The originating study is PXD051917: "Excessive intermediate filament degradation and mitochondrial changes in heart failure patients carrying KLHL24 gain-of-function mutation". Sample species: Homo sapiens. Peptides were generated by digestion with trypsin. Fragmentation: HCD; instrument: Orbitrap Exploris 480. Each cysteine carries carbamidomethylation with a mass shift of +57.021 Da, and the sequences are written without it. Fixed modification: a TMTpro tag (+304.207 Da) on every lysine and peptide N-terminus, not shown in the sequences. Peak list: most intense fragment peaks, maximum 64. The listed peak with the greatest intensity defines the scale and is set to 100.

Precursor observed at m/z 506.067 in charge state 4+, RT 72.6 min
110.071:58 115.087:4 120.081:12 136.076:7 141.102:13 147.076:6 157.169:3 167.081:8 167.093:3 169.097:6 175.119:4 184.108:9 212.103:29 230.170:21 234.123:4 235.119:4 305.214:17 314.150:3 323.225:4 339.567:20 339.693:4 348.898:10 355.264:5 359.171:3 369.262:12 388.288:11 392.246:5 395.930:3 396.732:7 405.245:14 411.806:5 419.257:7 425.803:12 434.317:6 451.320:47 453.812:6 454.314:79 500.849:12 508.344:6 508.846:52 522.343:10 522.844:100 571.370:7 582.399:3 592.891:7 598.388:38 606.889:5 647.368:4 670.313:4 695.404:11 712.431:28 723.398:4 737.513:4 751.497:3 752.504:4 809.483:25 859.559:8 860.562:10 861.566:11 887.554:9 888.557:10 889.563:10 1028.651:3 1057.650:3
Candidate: KIGHPAPNFK
Est. probability: 99%
Mods: only the fixed ones; Calculated mass: 2020.2404 Da; Matched intensity: 64%; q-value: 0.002; From protein: Peroxiredoxin-1 (PRDX1, Q06830); Location: 7-16; Species: Homo sapiens
Peak annotations:
- 522.844: b4^2
- 454.314: b3^2
- 110.071: H immonium
- 451.320: y1
- 598.388: y2
- 212.103: int PN
- 712.431: y3
- 809.483: y4
- 305.214: intact tag
- 405.245: y4^2
- 141.102: int PA-CO
- 425.803: b2^2
- 120.081: F immonium
- 369.262: b1^2
- 695.404: y3-NH3
- 348.898: b4^3
- 184.108: int PN-CO
- 396.732: y4-NH3^2
- 571.370: b5^2
- 169.097: int PA
- 606.889: b6^2
- 235.119: int HP
- 737.513: b1
- 359.171: int PNF